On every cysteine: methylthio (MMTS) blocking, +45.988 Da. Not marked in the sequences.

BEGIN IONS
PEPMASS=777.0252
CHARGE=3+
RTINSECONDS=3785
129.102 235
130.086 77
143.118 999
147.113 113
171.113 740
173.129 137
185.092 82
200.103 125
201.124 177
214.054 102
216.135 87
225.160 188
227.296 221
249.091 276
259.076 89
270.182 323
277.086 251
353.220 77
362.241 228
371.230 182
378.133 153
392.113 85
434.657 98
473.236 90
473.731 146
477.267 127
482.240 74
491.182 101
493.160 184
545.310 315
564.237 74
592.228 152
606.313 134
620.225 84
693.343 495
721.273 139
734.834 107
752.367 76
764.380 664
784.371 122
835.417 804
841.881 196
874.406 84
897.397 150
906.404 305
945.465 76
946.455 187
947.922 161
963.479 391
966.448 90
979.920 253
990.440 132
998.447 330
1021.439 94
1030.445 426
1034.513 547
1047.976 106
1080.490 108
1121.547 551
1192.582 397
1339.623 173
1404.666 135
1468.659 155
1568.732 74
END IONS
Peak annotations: 143.118 [a2], 835.417 [y8], 171.113 [b2], 764.380 [y7], 1121.547 [y11], 1034.513 [y10], 693.343 [y6], 1030.445 [y19++], 1192.582 [y12], 963.479 [y9], 998.447 [y19-CH4SO++], 270.182 [b3], 906.404 [y17++], 249.091 [TM(+15.99) internal], 979.920 [y18++], 277.086 [M(+15.99)E internal], 129.102 [y1-H2O], 362.241 [y3], 841.881 [y16++], 946.455 [y9-NH3], 493.160 [TM(+15.99)ED internal], 371.230 [b4], 201.124 [VT internal], 1339.623 [y13], 947.922 [y18-CH4SO++], 1468.659 [y14], 378.133 [TM(+15.99)E internal], 897.397 [y17-H2O++], 473.731 [y9-NH3++], 173.129 [VT-CO internal], 1404.666 [y14-CH4SO], 606.313 [y5], 990.440 [b9], 477.267 [y4], 200.103 [AQ internal], 784.371 [y15++], 147.113 [y1], 734.834 [y14++], 491.182 [M(+15.99)EDV internal], 1021.439 [y19-H2O++], 473.236 [y9-H2O++], 259.076 [M(+15.99)E-H2O internal], 216.135 [SK internal], 392.113 [M(+15.99)ED internal], 874.406 [y17-CH4SO++], 353.220 [b4-H2O], 130.086 [y1-NH3], 752.367 [y15-CH4SO++], 945.465 [y9-H2O], 482.240 [y9++]
Hits:
1. GLVTM(+15.99)EDVEM(+15.99)ASAQAASEDSKK (firm)
Elemental formula: C93H157N25O40S2
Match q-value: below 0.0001
Neutral mass: 2328.054 Da
Residues the ladder does not order: G1-L2, S20-K21

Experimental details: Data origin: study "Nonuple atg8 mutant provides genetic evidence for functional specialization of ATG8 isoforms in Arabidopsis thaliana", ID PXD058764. organism=Arabidopsis thaliana. enzyme=trypsin. Mass spectrometer Orbitrap Exploris 480, fragmentation HCD.